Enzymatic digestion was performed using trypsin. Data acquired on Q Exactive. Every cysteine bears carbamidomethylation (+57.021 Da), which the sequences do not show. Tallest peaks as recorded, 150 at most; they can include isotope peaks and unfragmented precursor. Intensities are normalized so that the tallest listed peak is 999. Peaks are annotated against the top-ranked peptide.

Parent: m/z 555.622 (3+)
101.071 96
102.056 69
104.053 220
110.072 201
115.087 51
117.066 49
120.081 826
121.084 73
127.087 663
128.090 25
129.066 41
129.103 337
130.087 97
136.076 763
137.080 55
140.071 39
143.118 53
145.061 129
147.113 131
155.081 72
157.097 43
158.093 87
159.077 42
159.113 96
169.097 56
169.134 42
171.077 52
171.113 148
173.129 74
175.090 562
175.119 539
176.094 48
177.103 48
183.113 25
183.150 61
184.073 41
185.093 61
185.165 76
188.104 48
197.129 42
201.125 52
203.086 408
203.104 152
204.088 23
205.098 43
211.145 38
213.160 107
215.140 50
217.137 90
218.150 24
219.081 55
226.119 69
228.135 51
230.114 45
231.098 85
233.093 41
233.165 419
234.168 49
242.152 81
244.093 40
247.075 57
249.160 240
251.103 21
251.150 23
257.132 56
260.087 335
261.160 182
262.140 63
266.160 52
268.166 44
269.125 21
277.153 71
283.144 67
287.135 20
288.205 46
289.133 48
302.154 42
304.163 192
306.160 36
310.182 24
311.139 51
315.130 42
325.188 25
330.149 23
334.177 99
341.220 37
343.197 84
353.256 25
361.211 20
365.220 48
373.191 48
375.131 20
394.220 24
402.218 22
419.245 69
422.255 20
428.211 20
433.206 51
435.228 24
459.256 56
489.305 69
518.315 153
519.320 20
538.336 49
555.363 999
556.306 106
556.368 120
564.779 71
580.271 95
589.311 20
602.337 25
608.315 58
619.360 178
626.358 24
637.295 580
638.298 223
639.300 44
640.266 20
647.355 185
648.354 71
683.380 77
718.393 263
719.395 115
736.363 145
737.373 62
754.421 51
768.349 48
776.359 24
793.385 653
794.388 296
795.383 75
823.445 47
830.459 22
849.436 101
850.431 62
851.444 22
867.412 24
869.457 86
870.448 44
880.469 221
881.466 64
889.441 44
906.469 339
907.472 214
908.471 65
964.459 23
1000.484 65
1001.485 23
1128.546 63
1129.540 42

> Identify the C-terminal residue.
Lysine (K).

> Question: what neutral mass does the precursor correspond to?
1663.844 Da, i.e. (m/z − 1.00728) × 3.

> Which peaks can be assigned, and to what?
- 147.11: y1 +K
- 262.14: y2 +D
- 361.21: y3 +V
- 489.31: y4 +K
- 626.36: y5 +H
- 683.38: y6 +G
- 754.42: y7 +A
- 869.46: y8 +D
- 435.23: y8²⁺
- 1000.48: y9 +M
- 1128.55: y11 +GA
- 564.78: y11²⁺
- 261.16: b2 +LF
- 129.10: y1-H2O
- 130.09: y1-NH3
- 343.20: y3-H2O
- 647.36: b6-H2O
- 964.46: b9-H2O
- 233.17: a2
- 242.15: int. LGA
- 244.09: int. DAG
- 334.18: int. YLG
- 373.19: int. LGAM
- 375.13: int. GAMD
- 394.22: int. AGHK
- 104.05: imm M
- 110.07: imm H
- 120.08: imm F
- 136.08: imm Y
- 121.08: imm F+i
- 137.08: imm Y+i
- 234.17: a2+i
- 648.35: b6-H2O+i
- 1001.49: y9+i
- 1129.54: y11+i

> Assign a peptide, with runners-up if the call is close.
LFYLGAMDAGHKVDK
ID confidence: high, 99%
Could also be: none found

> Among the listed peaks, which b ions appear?
b2.

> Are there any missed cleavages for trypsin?
1 in total, after K12.

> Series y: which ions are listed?
y1, y2, y3, y4, y5, y6, y7, y8, y9 and y11.